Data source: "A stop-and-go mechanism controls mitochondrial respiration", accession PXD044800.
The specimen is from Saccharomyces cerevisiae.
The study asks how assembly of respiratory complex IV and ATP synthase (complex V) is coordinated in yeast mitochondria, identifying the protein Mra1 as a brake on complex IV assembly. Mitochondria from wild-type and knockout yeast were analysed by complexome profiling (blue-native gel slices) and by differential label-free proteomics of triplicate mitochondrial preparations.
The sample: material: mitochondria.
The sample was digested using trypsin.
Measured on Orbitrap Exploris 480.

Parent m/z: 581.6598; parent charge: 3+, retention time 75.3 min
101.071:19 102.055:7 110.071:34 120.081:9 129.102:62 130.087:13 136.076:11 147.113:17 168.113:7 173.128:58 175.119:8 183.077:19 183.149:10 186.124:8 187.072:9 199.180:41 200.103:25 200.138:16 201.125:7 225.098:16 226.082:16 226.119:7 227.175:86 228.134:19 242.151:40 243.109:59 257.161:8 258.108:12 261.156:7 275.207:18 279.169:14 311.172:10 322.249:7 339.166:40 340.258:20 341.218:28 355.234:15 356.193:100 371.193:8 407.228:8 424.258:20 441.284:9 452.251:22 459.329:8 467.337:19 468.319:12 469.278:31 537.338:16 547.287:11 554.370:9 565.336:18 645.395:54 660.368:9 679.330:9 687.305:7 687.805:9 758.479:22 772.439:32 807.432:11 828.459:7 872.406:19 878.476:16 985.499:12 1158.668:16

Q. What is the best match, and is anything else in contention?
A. AQGEAKSAELIGEAIKK
Match probability: 99%

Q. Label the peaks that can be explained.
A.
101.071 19 imm(Q)
102.055 7 imm(E)
110.071 34 ?
120.081 9 ?
129.102 62 y1-H2O
130.087 13 y1-NH3
136.076 11 ?
147.113 17 y1
168.113 7 ?
173.128 58 ?
175.119 8 ?
183.077 19 b2-NH3
183.149 10 ?
186.124 8 ?
187.072 9 ?
199.180 41 ?
200.103 25 b2
200.138 16 ?
201.125 7 ?
225.098 16 ?
226.082 16 ?
226.119 7 ?
227.175 86 ?
228.134 19 ?
242.151 40 ?
243.109 59 ?
257.161 8 ?
258.108 12 ?
261.156 7 ?
275.207 18 y2
279.169 14 ?
311.172 10 ?
322.249 7 ?
339.166 40 ?
340.258 20 ?
341.218 28 ?
355.234 15 ?
356.193 100 ?
371.193 8 ?
407.228 8 ?
424.258 20 ?
441.284 9 ?
452.251 22 ?
459.329 8 y4
467.337 19 ?
468.319 12 ?
469.278 31 ?
537.338 16 ?
547.287 11 ?
554.370 9 ?
565.336 18 ?
645.395 54 y6
660.368 9 ?
679.330 9 ?
687.305 7 ?
687.805 9 ?
758.479 22 y7
772.439 32 y15(2+)
807.432 11 ?
828.459 7 ?
872.406 19 b9
878.476 16 ?
985.499 12 b10
1158.668 16 y11

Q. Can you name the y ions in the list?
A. y1, y2, y4, y6, y7, y11 and y15.